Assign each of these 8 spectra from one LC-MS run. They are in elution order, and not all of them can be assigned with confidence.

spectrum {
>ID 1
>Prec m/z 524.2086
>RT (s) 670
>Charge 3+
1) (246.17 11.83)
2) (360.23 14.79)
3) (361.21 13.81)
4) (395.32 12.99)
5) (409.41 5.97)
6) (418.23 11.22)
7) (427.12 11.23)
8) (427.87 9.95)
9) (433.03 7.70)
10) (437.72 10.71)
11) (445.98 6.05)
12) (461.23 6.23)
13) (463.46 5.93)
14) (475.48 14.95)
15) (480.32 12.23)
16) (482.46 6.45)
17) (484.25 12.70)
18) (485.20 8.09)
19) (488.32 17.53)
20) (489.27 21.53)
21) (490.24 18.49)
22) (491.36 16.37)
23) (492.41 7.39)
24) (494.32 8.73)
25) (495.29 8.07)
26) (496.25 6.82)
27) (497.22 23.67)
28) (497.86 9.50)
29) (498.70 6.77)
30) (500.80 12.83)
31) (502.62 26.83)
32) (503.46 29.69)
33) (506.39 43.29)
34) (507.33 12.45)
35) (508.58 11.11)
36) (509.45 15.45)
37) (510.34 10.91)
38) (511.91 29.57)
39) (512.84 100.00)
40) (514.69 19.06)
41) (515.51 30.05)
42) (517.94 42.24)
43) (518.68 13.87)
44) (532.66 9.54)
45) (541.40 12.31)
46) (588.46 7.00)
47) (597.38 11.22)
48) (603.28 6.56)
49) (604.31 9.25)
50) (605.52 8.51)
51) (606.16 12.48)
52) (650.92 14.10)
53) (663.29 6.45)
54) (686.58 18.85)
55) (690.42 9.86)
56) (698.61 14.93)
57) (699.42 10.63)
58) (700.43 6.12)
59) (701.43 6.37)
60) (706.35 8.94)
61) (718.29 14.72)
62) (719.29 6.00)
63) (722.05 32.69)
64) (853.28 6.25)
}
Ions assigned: 489.27 (y4) | 360.23 (y3) | 718.29 (y6) | 484.25 (b8²⁺) | 606.16 (b10²⁺) | 246.17 (y2) | 427.12 (b7²⁺) | 604.31 (y5) | 706.35 (b6) | 663.29 (b11²⁺) | 853.28 (b7) | 719.29 (y6 iso1)
Shortlist: {"SSYHC[+57.0215]AM[+15.9949]NN[+0.9840]ENAR": 0.45, "SSYHC[+57.0215]AM[+15.9949]NNEN[+0.9840]AR": 0.30, "SSYHC[+57.0215]AM[+15.9949]N[+0.9840]NENAR": 0.20}
Measured neutral mass: 1569.604 Da

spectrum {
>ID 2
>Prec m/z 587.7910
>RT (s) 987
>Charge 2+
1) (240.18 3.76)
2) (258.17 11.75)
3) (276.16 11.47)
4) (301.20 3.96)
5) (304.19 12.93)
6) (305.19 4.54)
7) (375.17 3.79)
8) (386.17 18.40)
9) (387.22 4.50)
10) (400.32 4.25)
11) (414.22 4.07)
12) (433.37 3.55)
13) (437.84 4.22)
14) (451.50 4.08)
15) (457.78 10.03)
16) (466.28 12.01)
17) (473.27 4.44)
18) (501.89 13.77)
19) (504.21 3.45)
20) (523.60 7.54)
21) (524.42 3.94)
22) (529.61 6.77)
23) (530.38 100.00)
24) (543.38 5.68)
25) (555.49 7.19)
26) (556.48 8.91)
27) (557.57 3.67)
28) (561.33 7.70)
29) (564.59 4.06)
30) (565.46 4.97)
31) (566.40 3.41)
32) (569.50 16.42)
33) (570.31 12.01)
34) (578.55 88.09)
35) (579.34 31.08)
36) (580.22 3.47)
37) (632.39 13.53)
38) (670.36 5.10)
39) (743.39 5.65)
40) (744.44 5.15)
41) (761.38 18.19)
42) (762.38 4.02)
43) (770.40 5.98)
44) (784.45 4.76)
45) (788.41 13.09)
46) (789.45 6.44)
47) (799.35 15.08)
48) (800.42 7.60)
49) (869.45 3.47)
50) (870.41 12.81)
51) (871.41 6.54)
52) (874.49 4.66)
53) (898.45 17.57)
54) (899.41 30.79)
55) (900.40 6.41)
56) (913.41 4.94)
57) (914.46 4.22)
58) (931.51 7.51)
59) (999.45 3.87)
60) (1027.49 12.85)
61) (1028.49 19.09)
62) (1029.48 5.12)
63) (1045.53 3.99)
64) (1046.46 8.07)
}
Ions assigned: 530.38 (y10²⁺) | 578.55 (p-H2O²⁺) | 899.41 (b9) | 1028.49 (b10) | 386.17 (a5 or b8²⁺) | 761.38 (y6) | 501.89 (y9²⁺) | 632.39 (y5) | 466.28 (y8²⁺) | 258.17 (y2-H2O) | 276.16 (y2) | 561.33 (y4) | 931.51 (y8) | 900.40 (b9 iso1) | 770.40 (b8) | 743.39 (y6-H2O) | 1029.48 (b10 iso1) | 913.41 (y8-H2O) | 874.49 (y7) | 437.84 (y7²⁺) | 414.22 (b5) | 762.38 (y6 iso1) | 301.20 (b4)
Shortlist: {"DGAGLEAREEK": 0.99}
Mods: none; Calculated mass: 1173.5626 Da; Measured neutral mass: 1173.567 Da; Termini: one end was not made by the enzyme; Order taken from the database: none

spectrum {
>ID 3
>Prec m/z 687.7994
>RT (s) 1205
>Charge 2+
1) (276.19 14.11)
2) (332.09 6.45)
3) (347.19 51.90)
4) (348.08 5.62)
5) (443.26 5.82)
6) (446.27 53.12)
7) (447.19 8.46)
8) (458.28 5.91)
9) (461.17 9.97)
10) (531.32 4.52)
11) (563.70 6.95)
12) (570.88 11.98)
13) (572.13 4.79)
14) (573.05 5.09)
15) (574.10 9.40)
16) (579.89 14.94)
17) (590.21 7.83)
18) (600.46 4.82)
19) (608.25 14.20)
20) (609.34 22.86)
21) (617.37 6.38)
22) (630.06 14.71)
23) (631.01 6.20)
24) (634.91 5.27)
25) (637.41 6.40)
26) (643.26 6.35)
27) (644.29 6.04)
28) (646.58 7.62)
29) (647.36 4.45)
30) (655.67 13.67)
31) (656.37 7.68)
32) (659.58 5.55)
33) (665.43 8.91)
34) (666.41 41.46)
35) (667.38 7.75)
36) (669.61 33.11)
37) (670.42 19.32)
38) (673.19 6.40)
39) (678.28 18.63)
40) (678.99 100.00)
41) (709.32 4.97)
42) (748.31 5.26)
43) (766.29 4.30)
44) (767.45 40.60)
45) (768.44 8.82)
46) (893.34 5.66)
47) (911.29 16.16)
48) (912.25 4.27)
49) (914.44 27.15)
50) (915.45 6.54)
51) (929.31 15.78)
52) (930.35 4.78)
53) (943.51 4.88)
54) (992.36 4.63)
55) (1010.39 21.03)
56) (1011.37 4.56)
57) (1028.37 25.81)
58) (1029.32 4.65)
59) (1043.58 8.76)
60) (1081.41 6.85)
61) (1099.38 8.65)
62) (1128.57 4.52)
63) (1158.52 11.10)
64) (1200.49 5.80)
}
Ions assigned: 678.99 (p-H2O²⁺) | 446.27 (y4) | 347.19 (y3) | 666.41 (y6) | 767.45 (y7) | 914.44 (y8) | 1028.37 (b9) | 609.34 (y5) | 1010.39 (b9-H2O) | 911.29 (b8-H2O) | 929.31 (b8) | 579.89 (y10²⁺) | 608.25 (b5) | 276.19 (y2) | 570.88 (y10-H2O²⁺) | 1158.52 (y10) | 461.17 (b4) | 768.44 (y7 iso1) | 1043.58 (y9) | 1099.38 (b10) | 447.19 (y4 iso1) | 590.21 (b5-H2O) | 667.38 (y6 iso1) | 1081.41 (b10-H2O) | 915.45 (y8 iso1) | 332.09 (b3) | 637.41 (y11²⁺) | 443.26 (b4-H2O) | 1200.49 (b11) | 748.31 (b7-H2O) | 709.32 (b6) | 930.35 (b8 iso1) | 1029.32 (b9 iso1) | 1011.37 (b9-H2O iso1) | 766.29 (b7) | 912.25 (b8-H2O iso1)
Shortlist: {"TDDEM[+15.9949]TGYVATR": 0.99}
Mods: oxidation on M5; Calculated mass: 1373.5769 Da; Measured neutral mass: 1373.584 Da; Termini: one end was not made by the enzyme; Order taken from the database: none

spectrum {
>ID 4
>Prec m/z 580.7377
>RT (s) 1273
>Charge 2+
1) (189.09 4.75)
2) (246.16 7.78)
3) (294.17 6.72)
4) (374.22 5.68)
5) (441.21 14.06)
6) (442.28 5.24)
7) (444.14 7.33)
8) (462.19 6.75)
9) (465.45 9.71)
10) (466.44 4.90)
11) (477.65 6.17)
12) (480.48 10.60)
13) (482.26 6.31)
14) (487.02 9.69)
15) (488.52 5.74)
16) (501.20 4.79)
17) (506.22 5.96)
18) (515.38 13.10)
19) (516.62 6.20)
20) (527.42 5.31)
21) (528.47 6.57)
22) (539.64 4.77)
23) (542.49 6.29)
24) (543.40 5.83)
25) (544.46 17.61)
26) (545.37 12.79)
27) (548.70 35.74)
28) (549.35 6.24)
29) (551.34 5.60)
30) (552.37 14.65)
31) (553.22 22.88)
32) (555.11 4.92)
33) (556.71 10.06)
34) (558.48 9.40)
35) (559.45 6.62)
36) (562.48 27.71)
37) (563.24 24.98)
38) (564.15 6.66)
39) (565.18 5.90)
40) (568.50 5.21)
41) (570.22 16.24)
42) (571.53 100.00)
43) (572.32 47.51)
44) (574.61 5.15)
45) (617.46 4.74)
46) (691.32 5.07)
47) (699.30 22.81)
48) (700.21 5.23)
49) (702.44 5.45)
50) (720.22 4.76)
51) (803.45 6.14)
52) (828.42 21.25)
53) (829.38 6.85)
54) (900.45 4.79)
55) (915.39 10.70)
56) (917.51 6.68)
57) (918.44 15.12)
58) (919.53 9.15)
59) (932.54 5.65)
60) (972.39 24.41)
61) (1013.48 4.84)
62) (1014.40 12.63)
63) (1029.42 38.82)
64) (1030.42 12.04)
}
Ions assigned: 571.53 (p-H2O²⁺) | 1029.42 (y9) | 972.39 (y8) | 553.22 (y4-NH3) | 699.30 (y5) | 828.42 (y6) | 570.22 (y4) | 441.21 (y3) | 515.38 (y9²⁺) | 1014.40 (b9) | 1030.42 (y9 iso1) | 915.39 (y7) | 487.02 (y8²⁺) | 246.16 (b3) | 444.14 (b5-H2O) | 829.38 (y6 iso1) | 462.19 (b5) | 294.17 (y2) | 442.28 (y3 iso1) | 700.21 (y5 iso1) | 720.22 (b7) | 189.09 (b2)
Shortlist: {"MGGSEEEFM[+15.9949]K": 0.99}
Mods: oxidation on M9; Calculated mass: 1159.4526 Da; Measured neutral mass: 1159.461 Da; Termini: one end was not made by the enzyme; Order taken from the database: none

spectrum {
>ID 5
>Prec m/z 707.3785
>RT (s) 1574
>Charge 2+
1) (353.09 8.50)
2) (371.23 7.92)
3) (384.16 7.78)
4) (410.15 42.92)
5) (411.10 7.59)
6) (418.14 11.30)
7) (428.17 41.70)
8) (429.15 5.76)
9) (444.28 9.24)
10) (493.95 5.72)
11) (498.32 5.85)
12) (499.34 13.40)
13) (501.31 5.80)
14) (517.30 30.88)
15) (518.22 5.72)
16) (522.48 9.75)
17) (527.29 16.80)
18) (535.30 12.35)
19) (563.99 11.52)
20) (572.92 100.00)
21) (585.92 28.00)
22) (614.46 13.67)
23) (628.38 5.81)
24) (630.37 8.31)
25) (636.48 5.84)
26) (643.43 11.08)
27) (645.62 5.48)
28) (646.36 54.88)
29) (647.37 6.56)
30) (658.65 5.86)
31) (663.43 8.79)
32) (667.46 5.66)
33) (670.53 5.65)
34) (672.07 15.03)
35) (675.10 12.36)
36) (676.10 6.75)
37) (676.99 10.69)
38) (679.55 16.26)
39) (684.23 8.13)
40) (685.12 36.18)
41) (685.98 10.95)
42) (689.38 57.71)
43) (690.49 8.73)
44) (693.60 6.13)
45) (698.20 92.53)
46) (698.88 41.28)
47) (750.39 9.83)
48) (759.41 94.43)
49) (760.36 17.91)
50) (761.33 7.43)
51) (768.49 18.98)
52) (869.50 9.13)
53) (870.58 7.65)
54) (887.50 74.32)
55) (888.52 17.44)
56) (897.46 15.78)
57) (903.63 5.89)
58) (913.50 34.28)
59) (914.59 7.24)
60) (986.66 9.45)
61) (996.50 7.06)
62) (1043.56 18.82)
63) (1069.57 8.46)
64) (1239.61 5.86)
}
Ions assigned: 572.92 (y10²⁺) | 759.41 (y6) | 698.20 (p-H2O²⁺) | 887.50 (y7) | 646.36 (y5) | 410.15 (b5-H2O) | 428.17 (b5) | 517.30 (y4) | 768.49 (b8) | 1043.56 (y9) | 760.36 (y6 iso1) | 888.52 (y7 iso1) | 527.29 (b6) | 897.46 (b9) | 563.99 (y10-H2O²⁺) | 418.14 (y3) | 750.39 (b8-H2O) | 522.48 (y9²⁺) | 986.66 (y8) | 444.28 (y7²⁺) | 869.50 (y7-H2O or a9) | 353.09 (b4-H2O) | 630.37 (y11²⁺) | 371.23 (b4) | 411.10 (b5-H2O iso1) | 996.50 (b10) | 647.37 (y5 iso1) | 1239.61 (b12) | 628.38 (y5-H2O) | 429.15 (b5 iso1) | 493.95 (y8²⁺) | 518.22 (y4 iso1)
Shortlist: {"[+26.0157]-AGDTGVKLEVNER": 0.85, "something unlisted": 0.15}
Mods: an acetaldehyde adduct on the N-terminus; Calculated mass: 1412.7260 Da; Measured neutral mass: 1412.742 Da; Order taken from the database: A1-G2, N11-E12

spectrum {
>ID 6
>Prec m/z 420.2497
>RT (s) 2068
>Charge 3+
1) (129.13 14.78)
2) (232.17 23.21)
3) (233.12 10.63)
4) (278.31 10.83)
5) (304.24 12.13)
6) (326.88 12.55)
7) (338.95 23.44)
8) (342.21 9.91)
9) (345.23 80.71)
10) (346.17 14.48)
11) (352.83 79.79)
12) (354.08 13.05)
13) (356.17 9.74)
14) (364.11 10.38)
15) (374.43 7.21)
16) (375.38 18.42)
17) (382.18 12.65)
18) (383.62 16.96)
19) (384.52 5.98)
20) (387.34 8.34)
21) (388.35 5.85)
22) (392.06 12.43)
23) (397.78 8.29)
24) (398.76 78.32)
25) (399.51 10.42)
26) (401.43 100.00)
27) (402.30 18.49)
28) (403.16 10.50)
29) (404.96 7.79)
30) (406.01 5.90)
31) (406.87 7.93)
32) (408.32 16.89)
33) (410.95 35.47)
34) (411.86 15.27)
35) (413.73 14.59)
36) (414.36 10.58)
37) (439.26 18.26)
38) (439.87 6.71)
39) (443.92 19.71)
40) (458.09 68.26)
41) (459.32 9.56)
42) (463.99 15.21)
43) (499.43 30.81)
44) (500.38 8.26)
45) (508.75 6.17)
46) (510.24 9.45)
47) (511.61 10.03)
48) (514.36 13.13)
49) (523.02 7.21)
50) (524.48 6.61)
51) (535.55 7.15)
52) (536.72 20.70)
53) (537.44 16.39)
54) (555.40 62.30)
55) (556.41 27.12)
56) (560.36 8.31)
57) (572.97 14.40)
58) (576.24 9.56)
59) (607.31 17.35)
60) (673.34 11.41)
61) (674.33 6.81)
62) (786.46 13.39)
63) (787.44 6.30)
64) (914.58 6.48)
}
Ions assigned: 401.43 (b9²⁺ or y12³⁺) | 345.23 (y3) | 352.83 (b8²⁺) | 458.09 (b10²⁺) | 555.40 (y5) | 556.41 (y5 iso1) | 232.17 (y2) | 375.38 (y7²⁺) | 439.26 (y8²⁺) | 607.31 (b7) | 572.97 (y11²⁺) | 514.36 (b11²⁺) | 382.18 (b5) | 326.88 (y6²⁺) | 304.24 (b7²⁺) | 278.31 (y5²⁺) | 414.36 (p-H2O³⁺) | 510.24 (b6) | 524.48 (y10²⁺) | 914.58 (b10)
Shortlist: {"GGD[-18.0106]GIKPPPIIGR": 0.90}
Mods: dehydration on D3; Calculated mass: 1257.7194 Da; Measured neutral mass: 1257.727 Da; Order taken from the database: G4-I5, P9-I10, G12-R13

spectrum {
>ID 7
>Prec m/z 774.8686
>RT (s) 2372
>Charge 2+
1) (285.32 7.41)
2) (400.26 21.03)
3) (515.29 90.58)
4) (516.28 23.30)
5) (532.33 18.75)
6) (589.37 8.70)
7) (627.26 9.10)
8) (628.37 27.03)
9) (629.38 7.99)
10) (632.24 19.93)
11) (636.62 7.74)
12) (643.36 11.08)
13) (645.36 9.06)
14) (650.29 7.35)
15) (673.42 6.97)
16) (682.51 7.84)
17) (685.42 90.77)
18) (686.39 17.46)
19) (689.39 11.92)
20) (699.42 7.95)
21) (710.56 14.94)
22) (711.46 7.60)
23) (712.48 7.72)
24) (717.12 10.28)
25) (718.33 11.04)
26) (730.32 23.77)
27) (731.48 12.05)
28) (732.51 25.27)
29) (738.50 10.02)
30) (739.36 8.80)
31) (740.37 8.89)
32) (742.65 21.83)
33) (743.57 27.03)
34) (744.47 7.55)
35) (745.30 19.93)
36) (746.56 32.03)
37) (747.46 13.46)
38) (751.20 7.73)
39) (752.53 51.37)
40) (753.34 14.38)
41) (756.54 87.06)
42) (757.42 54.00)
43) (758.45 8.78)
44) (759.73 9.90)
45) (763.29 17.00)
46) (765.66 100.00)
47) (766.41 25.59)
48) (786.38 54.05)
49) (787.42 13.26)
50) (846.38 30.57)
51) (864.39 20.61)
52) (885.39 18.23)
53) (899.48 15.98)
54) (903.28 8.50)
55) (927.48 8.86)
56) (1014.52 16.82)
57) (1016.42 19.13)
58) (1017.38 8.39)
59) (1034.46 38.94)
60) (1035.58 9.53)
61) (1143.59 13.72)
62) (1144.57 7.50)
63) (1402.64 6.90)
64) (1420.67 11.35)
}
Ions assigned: none made
Shortlist: unidentified
Measured neutral mass: 1547.723 Da

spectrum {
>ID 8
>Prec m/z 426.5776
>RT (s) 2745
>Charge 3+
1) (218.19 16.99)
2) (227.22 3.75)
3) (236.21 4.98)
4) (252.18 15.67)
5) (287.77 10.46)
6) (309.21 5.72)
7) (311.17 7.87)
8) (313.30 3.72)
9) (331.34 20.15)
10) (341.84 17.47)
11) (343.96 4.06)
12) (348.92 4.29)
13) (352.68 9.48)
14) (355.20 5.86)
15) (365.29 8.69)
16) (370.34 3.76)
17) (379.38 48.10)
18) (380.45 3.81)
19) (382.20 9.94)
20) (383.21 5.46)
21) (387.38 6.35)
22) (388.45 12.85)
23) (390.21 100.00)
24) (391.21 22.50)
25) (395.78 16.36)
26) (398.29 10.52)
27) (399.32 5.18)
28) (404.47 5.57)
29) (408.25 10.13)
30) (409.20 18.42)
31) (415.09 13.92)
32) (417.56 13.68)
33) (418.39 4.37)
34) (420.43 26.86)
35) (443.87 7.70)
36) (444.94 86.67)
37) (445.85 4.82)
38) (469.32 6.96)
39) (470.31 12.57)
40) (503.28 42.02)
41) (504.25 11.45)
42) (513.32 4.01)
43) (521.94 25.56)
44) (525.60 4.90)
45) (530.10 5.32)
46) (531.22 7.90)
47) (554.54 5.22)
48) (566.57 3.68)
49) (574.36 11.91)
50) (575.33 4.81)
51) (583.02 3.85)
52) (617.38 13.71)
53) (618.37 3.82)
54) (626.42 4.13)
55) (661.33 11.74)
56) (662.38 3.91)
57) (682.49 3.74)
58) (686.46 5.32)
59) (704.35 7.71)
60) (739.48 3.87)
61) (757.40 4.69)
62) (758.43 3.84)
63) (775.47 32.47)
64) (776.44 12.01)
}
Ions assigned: 390.21 (y4) | 444.94 (b8²⁺) | 379.38 (b7-H2O²⁺) | 503.28 (y5) | 775.47 (b7) | 521.94 (b10-H2O²⁺) | 391.21 (y4 iso1) | 331.34 (y7²⁺) | 218.19 (y2) | 395.78 (y8-H2O²⁺) | 252.18 (y5²⁺) | 617.38 (b5) | 388.45 (b7²⁺) | 470.31 (b4) | 776.44 (b7 iso1) | 574.36 (y6) | 661.33 (y7) | 504.25 (y5 iso1) | 287.77 (y6²⁺) | 352.68 (b6²⁺) | 704.35 (b6) | 757.40 (b7-H2O) | 662.38 (y7 iso1) | 618.37 (b5 iso1)
Shortlist: {"KLDLFSALGDAK": 0.99}
Mods: none; Calculated mass: 1276.7027 Da; Measured neutral mass: 1276.711 Da; Termini: one end was not made by the enzyme; Order taken from the database: K1-L4, G9-D10, A11-K12

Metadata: Synthetic tryptic peptides representing human proteins were made in pools of about 1,000 peptides and measured by LC-MS/MS. Runs differ by peptide pool and by fragmentation method (HCD, CID, ETD, EThCD), to build a spectral library for deep-learning spectrum prediction. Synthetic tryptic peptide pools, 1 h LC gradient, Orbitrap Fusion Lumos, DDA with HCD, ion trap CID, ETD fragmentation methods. Conditions of this sample: run type: standard; material: synthetic tryptic peptide pool. Dissociation method: CID. Fragment masses are of low resolution, good to about 0.5 m/z. Sample: chemically synthesised peptides.